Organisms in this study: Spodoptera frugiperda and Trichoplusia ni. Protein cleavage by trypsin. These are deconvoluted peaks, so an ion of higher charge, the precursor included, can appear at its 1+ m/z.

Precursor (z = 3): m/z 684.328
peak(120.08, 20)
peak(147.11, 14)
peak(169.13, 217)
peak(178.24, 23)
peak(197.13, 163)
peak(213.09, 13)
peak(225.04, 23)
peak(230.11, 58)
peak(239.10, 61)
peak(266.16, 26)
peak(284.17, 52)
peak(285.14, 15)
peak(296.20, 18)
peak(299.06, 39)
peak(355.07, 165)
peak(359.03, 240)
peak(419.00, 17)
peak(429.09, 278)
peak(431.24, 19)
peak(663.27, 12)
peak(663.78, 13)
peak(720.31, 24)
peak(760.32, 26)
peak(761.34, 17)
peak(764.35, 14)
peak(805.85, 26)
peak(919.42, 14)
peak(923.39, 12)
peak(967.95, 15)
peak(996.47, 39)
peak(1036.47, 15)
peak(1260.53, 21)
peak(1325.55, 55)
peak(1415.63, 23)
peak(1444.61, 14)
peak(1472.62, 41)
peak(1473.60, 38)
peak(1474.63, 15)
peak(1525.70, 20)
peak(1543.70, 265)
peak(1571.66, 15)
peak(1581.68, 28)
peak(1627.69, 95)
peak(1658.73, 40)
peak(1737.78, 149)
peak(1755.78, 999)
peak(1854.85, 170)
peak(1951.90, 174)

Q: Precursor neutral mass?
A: The value is 2049.962 Da, the product of (m/z − 1.00728) and 3.

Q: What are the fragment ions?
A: 1755.78 -> y13 | 1543.70 -> y11 | 169.13 -> a2 | 1951.90 -> y15 | 1854.85 -> y14 | 197.13 -> b2 | 1737.78 -> y13-H2O | 284.17 -> y2 | 1658.73 -> y12 | 760.32 -> internal PDERFD | 266.16 -> y2-H2O | 120.08 -> immonium F | 1525.70 -> y11-H2O | 431.24 -> y3 | 296.20 -> b3 | 967.95 -> y15-NH3^2+ | 285.14 -> internal FH | 147.11 -> y1 | 919.42 -> y14-NH3^2+ | 213.09 -> internal PD

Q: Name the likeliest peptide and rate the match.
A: VPVPDERFDYLC[+57.0215]EFHK
Chance of being right: 99%
Alternatives: none close

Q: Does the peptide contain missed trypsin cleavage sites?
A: 1 missed: after R7.